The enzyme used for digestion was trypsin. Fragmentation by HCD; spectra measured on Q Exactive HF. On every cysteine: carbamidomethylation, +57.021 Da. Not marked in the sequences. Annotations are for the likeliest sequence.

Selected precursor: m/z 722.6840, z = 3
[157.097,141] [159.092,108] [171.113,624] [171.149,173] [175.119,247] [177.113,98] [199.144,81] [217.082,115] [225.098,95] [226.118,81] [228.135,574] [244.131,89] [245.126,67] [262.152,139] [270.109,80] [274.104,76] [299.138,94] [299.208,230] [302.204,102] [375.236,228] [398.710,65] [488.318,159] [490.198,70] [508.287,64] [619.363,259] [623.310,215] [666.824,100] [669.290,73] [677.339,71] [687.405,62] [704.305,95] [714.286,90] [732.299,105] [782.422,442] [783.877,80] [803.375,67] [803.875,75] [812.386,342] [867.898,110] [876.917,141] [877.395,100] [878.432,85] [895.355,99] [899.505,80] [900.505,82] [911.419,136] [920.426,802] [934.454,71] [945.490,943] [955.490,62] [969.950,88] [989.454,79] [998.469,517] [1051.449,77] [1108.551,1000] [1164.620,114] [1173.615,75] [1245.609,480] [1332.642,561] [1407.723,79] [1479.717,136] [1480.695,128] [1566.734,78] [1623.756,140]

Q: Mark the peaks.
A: 157.097 internal-VG; 171.113 b2; 175.119 y1; 217.082 internal-SE; 225.098 internal-SH; 226.118 internal-GVS-18; 228.135 b3; 244.131 internal-GVS; 245.126 y2-17; 262.152 y2; 274.104 internal-SEG; 375.236 y3; 488.318 y4; 490.198 internal-YYY; 619.363 y5; 623.310 y9(2+); 666.824 y10(2+); 782.422 y6; 783.877 y12(2+); 803.375 y13-18(2+); 803.875 y13-17(2+); 812.386 y13(2+); 867.898 y14-18(2+); 876.917 y14(2+); 911.419 y15-18(2+); 920.426 y15(2+); 945.490 y7; 969.950 y16(2+); 989.454 y17-18(2+); 998.469 y17(2+); 1108.551 y8; 1245.609 y9; 1332.642 y10; 1479.717 y11; 1566.734 y12; 1623.756 y13

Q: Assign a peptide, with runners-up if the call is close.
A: AVGVSEGSFSHYYYMILSR - confident, 99%

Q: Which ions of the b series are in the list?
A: b2 and b3.

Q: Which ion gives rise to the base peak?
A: Peak m/z 1108.551 -> y8: the last 8 residues (YYYMILSR), charge 1+.